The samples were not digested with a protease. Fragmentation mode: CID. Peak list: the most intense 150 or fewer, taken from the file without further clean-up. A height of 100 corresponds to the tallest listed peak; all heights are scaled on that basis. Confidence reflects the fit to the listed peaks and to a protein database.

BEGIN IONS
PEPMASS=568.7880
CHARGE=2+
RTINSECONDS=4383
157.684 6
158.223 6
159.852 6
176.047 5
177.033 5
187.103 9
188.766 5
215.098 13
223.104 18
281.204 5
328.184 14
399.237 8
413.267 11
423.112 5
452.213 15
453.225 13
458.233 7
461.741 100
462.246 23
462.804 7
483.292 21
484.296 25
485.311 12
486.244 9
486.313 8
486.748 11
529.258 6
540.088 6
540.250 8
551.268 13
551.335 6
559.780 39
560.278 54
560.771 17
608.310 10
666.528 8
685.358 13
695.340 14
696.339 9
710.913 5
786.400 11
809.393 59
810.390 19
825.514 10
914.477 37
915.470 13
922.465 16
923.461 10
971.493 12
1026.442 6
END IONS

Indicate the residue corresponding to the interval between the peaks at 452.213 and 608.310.
The gap amounts to 156.097; the matching residue is arginine (R) at residue mass 156.101.

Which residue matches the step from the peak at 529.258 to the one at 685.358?
The match is arginine (R): gap 156.100, residue mass 156.101.

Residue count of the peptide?
Number of residues: 10.

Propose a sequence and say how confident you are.
  DVINSRTQGF (prob. 99%)

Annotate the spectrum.
ion	m/z
y2+	223.104
y4+	452.213
y5+	608.310
y6+	695.340
y7+	809.393
y8+	922.465
y8++	461.741
b2+	215.098
b3+	328.184
b5+	529.258
b6+	685.358
b7+	786.400
b8+	914.477
b9+	971.493
b9++	486.244
y8-NH3++	453.225
a2+	187.103
precursor-H2O++	559.780
precursor-NH3++	560.278
y8++ 13C	462.246
b9++ 13C	486.748
y6+ 13C	696.339
y7+ 13C	810.390
y8+ 13C	923.461

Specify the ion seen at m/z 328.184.
That peak, m/z 328.184, is b3+: the first 3 residues (DVI), charge 1+.

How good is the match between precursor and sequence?
A theoretical m/z of 568.7884 puts the error at -0.6 ppm.